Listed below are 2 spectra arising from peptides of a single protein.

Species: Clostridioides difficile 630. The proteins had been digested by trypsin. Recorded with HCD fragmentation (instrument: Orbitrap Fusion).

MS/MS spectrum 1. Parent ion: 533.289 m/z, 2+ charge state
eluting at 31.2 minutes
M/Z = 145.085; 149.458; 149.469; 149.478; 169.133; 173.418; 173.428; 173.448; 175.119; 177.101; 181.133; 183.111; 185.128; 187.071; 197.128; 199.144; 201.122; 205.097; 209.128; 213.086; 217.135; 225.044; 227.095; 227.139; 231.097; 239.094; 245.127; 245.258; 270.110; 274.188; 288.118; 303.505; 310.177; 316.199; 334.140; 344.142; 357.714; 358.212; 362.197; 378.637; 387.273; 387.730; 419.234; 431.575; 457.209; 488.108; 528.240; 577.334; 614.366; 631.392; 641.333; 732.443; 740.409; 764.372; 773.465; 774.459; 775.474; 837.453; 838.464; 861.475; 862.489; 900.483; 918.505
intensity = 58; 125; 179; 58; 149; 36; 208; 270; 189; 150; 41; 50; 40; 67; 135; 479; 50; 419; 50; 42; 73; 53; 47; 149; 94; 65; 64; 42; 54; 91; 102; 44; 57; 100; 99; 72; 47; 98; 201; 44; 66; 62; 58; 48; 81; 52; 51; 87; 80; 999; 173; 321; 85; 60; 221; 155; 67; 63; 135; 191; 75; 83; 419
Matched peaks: 175.119 [y1]; 177.101 [a2]; 187.071 [GE internal]; 205.097 [b2]; 213.086 [ET-H2O internal]; 217.135 [PF-CO internal]; 231.097 [ET internal]; 245.127 [PF internal]; 270.110 [GET-H2O internal]; 274.188 [y2]; 288.118 [GET internal]; 316.199 [y5++]; 334.140 [b3]; 358.212 [y6-NH3++]; 387.273 [y3]; 614.366 [y5-NH3]; 631.392 [y5]; 732.443 [y6]; 861.475 [y7]; 918.505 [y8]
Possible peptides:
1) FGETPFLVR (99%)

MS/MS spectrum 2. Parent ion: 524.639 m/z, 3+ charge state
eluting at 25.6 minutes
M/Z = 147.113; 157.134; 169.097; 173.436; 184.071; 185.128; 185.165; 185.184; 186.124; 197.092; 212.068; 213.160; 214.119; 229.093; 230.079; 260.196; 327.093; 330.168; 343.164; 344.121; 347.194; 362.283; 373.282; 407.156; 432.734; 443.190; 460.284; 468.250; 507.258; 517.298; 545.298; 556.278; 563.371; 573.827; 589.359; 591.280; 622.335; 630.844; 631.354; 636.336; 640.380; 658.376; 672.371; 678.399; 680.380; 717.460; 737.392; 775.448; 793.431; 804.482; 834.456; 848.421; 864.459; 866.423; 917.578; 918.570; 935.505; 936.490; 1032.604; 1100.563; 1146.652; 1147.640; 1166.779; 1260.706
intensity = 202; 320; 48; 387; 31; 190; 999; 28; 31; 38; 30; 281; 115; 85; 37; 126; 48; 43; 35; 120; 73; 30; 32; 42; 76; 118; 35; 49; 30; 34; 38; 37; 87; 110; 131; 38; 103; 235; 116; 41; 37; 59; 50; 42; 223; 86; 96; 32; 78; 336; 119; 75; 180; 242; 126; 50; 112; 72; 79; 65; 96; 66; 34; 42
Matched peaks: 147.113 [y1]; 185.165 [a2]; 186.124 [VN-CO internal]; 213.160 [b2]; 214.119 [VN internal]; 229.093 [NN internal]; 230.079 [ND internal]; 260.196 [y2]; 330.168 [SEL internal]; 343.164 [NDI internal]; 344.121 [NND internal]; 373.282 [y3]; 443.190 [VNND internal]; 573.827 [y10++]; 589.359 [y5]; 622.335 [y11-NH3++]; 630.844 [y11++]; 680.380 [y12++]; 717.460 [y6]; 804.482 [y7]; 917.578 [y8]; 1032.604 [y9]; 1146.652 [y10]
Possible peptides:
1) VIVNNDISKSELLK (99%)

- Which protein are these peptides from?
  Cyclopropane-fatty-acyl-phospholipid synthase (cfa, Q18CS1).

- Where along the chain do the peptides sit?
  FGETPFLVR (15-23), VIVNNDISKSELLK (41-54).

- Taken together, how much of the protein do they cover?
  covered=23; length=395 residues; coverage=6%